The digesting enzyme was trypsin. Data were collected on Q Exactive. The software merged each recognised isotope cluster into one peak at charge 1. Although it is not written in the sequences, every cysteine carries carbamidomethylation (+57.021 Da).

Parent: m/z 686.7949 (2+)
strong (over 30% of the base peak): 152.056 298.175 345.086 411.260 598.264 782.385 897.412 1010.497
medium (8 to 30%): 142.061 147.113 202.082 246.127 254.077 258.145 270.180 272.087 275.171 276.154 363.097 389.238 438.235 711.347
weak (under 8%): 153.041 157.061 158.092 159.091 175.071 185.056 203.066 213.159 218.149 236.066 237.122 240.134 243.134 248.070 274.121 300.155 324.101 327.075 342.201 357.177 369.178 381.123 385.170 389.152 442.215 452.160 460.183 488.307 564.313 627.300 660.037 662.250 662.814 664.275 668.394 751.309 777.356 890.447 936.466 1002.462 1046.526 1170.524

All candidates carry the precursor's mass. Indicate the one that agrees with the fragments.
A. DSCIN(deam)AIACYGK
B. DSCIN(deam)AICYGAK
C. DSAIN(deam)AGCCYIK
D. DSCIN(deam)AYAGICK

Chosen: B (DSCIN(deam)AICYGAK).

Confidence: confident
Fragment ions: 897.412: y8, 345.086: b3-H2O, 598.264: y5, 1010.497: y9, 782.385: y7, 246.127: int(CI-CO), 711.347: y6, 363.097: b3, 438.235: y4, 275.171: y3, 147.113: y1, 258.145: y3-NH3, 274.121: int(CI), 460.183: int(CIN(deam)A), 175.071: a2, 300.155: int(IN(deam)A), 203.066: b2, 1170.524: y10, 381.123: int(CYG), 185.056: b2-H2O, 218.149: y2, 452.160: int(CYGA), 248.070: int(SC), 662.250: b6, 324.101: int(CY)